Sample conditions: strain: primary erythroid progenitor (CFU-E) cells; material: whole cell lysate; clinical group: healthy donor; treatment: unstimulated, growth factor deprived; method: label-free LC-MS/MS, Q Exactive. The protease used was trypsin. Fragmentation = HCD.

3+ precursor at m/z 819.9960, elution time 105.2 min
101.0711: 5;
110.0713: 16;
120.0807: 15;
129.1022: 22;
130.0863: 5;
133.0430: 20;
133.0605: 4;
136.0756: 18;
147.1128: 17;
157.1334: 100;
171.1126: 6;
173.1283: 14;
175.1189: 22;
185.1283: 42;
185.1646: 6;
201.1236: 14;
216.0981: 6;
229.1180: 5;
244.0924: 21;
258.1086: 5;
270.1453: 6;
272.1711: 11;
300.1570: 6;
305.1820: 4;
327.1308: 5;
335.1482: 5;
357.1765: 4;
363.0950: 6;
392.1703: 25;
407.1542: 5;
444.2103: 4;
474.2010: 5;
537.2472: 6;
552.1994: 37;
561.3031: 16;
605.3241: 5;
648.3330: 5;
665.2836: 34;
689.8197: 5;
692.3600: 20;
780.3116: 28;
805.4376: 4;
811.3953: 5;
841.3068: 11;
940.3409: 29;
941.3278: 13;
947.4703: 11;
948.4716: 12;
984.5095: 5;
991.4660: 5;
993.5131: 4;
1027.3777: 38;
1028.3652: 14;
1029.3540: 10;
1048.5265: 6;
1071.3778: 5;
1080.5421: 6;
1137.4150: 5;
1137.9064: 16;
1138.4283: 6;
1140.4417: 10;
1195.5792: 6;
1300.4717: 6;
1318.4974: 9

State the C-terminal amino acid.
Arginine (R)

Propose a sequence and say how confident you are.
AIDQYWHEDC[+57.0215]LSC[+57.0215]DLC[+57.0215]GC[+57.0215]R
ID confidence: 99%

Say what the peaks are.
175.12 y1 | 335.15 y2 | 392.17 y3 | 552.20 y4 | 665.28 y5 | 780.31 y6 | 940.34 y7 | 1027.38 y8 | 1140.44 y9 | 1300.47 y10 | 841.31 y13++ | 1137.42 y17++ | 185.13 b2 | 300.16 b3 | 1318.50 b10 | 157.13 a2 | 173.13 int(LS-CO) | 201.12 int(LS) | 216.10 int(DQ-CO) | 229.12 int(ID) | 244.09 int(DQ) | 357.18 int(IDQ) | 363.10 int(SC[+57.0215]D) | 407.15 int(DQY) | 101.07 imm Q | 110.07 imm H | 133.04 imm C(cam) | 136.08 imm Y

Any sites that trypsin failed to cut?
No, none.

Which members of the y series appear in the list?
y1, y2, y3, y4, y5, y6, y7, y8, y9, y10, y13 and y17.